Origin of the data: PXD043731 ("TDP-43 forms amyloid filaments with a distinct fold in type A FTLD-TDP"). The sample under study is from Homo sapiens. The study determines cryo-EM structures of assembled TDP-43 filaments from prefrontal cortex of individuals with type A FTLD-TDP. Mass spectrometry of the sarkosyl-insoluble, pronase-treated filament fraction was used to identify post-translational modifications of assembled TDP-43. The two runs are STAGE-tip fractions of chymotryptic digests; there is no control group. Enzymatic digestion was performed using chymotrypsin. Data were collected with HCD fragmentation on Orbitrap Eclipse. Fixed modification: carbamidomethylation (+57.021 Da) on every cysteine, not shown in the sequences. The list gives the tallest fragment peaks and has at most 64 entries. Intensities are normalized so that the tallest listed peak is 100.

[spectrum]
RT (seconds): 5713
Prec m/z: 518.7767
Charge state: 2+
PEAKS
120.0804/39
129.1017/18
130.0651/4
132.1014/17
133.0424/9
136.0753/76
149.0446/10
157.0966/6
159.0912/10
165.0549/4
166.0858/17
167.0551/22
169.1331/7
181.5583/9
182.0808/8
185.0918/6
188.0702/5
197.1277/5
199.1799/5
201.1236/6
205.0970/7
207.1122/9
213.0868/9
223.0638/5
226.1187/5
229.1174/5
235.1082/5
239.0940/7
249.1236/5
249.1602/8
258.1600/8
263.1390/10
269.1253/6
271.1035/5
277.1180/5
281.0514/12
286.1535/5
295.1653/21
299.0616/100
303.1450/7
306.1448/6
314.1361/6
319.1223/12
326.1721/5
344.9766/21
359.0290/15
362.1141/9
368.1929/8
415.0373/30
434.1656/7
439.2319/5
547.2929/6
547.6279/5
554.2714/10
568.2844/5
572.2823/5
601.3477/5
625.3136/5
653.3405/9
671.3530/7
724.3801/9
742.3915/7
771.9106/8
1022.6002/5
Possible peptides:
  WVGAGTVAYL: 99%
Modifications: none
Formula: C50H73N11O13
Theoretical neutral mass: 1035.5389 Da
Mass error: -0.1 ppm
Backbone bonds with an ion: 5 of 9
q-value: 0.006
Protein: Very-long-chain 3-oxoacyl-CoA reductase (HSD17B12, Q53GQ0)
Species: Homo sapiens
Stretches of unproven order: W1-V2, G3-T6
Peaks accounted for:
- 132.1014: y1
- 295.1653: y2
- 286.1535: b2
- 572.2823: b6
- 671.3530: b7
- 742.3915: b8
- 554.2714: b6-H2O
- 653.3405: b7-H2O
- 724.3801: b8-H2O
- 258.1600: a2
- 136.0753: Y immonium
- 159.0912: W immonium